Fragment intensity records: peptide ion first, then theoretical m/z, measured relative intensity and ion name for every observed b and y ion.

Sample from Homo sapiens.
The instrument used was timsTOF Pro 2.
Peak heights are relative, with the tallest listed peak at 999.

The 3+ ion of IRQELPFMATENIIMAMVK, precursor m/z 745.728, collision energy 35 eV
246.18 595 y2
369.22 349 b6^2+
377.22 619 y3
398.25 262 b3
442.75 999 b7^2+
448.26 333 y4
508.27 967 b8^2+
527.29 698 b4
543.79 476 b9^2+
579.30 389 y5
640.38 507 b5
692.38 904 y6
715.86 420 b12^2+
772.40 468 b13^2+
798.40 484 y14^2+
805.47 71 y7
884.50 721 b7
919.47 198 y16^2+
919.51 412 y8
1015.54 587 b8
1048.55 619 y9
1086.58 182 b9
1149.60 389 y10
1220.64 404 y11

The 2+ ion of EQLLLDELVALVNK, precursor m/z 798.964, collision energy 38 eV
258.11 356 b2
261.16 999 y2
360.22 466 y3
371.19 737 b3
473.31 356 y4
484.28 660 b4
544.35 847 y5
597.36 550 b5
643.41 508 y6
756.50 610 y7
841.43 491 b7
885.54 423 y8
1000.57 635 y9
1113.65 923 y10
1226.74 313 y11
1339.82 186 y12

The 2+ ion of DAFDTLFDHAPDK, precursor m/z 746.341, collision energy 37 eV
334.14 397 b3
359.19 999 y3
430.23 880 y4
449.17 437 b4
550.21 384 b5
567.29 370 y5
663.30 298 b6
682.32 311 y6
810.37 410 b7
829.38 655 y7
942.47 311 y8
1043.52 258 y9
1062.45 522 b9
1133.49 225 b10
1158.54 60 y10
1305.61 284 y11
1376.65 318 y12